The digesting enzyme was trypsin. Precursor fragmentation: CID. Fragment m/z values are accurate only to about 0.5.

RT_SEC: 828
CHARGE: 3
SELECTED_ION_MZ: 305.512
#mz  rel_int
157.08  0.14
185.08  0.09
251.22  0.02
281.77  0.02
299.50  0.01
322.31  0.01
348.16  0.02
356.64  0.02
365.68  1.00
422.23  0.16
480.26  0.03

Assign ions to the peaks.
480.26 is y4; 422.23 is y7²⁺; 281.77 is y7³⁺; 157.08 is a2; 185.08 is y1 or b2; 365.68 is y6²⁺ or b7²⁺

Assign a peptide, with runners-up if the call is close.
ALLHASHR[Label:13C(6)15N(4)] (0.98)